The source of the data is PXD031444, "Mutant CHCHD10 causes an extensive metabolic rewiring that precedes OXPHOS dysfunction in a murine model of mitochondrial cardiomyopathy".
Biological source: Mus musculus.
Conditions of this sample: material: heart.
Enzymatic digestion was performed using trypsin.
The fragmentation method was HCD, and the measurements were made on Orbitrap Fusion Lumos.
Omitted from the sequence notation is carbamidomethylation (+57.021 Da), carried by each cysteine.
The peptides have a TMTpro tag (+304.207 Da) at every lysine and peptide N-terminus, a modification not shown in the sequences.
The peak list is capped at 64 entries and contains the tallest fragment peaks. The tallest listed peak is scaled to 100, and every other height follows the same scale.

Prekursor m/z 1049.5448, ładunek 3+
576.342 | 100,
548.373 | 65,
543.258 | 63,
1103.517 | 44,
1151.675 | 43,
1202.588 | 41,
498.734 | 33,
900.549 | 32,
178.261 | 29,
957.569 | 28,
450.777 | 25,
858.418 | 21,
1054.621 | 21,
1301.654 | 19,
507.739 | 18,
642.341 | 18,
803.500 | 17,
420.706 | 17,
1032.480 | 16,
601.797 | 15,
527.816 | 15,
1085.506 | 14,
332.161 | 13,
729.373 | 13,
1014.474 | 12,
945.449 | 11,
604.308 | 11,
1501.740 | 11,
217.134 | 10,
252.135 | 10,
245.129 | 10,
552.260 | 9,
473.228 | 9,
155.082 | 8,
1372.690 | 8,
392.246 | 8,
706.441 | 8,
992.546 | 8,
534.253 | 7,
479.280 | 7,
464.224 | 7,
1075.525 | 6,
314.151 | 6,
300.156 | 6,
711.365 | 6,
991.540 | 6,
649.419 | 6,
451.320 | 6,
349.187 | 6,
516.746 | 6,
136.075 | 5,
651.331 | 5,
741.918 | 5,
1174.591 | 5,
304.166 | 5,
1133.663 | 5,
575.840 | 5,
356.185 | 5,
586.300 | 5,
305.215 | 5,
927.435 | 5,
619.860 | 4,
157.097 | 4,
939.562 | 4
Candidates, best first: {"SSYSESSAVVAEYPFSPPGPPGTPK": "99%"}
Molecular formula: C131[13C]14H218N28[15N]4O45
Theoretical neutral mass: 3145.6105 Da
Error: +0.7 ppm
Bonds covered: 23 of 24
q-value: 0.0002
From protein: Titin (Ttn, A2ASS6)
Position in protein: 27359-27383
Taxon: Mus musculus
Residues the ladder does not order: P14-F15
Peak assignments: y9^2+ 576.342 | y2 548.373 | b8 1103.517 | y9 1151.675 | b9 1202.588 | y6 900.549 | y7 957.569 | y6^2+ 450.777 | b5 858.418 | y8 1054.621 | b10 1301.654 | b3 642.341 | y5 803.500 | b7 1032.480 | y8^2+ 527.816 | b8-H2O 1085.506 | internal-PFS 332.161 | b4 729.373 | b7-H2O 1014.474 | b6 945.449 | b12 1501.740 | internal-PF-CO 217.134 | internal-PPG 252.135 | internal-PF 245.129 | internal-PG 155.082 | b11 1372.690 | b1 392.246 | y4 706.441 | b2 479.280 | a8 1075.525 | internal-PFS-H2O 314.151 | internal-VAE 300.156 | b4-H2O 711.365 | y3 649.419 | y1 451.320 | internal-PPGP 349.187 | imm(Y) 136.075 | y12^2+ 741.918 | a9 1174.591 | y9-H2O 1133.663 | tag ion 305.215 | b6-H2O 927.435 | y10^2+ 619.860 | y7-H2O 939.562